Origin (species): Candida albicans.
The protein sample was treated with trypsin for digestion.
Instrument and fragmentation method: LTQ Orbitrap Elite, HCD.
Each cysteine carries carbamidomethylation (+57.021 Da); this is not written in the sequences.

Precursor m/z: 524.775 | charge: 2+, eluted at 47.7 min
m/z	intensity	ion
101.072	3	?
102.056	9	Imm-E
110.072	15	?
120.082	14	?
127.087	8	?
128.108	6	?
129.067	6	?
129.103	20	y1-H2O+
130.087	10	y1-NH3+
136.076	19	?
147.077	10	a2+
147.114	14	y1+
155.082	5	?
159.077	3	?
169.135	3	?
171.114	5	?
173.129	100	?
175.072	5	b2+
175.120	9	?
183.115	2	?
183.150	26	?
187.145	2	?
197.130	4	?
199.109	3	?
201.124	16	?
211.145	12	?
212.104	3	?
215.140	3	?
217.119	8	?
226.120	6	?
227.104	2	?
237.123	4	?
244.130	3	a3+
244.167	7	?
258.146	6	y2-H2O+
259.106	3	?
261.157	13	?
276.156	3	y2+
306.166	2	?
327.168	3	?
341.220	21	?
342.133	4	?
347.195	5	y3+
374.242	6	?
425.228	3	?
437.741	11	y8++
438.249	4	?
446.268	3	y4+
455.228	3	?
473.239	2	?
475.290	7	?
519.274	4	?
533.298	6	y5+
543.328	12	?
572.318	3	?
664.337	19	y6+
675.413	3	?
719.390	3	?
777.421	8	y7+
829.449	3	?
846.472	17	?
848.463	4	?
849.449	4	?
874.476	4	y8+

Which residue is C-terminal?
Lysine, written K.

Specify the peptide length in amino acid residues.
Residues: 10.

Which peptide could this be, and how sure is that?
SSPIMSVAEK (prob. 99%)

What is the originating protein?
Mitochondrial 37S ribosomal protein MRPS16 (CAALFM_C701020CA, A0A1D8PQR2), residues 32 to 41.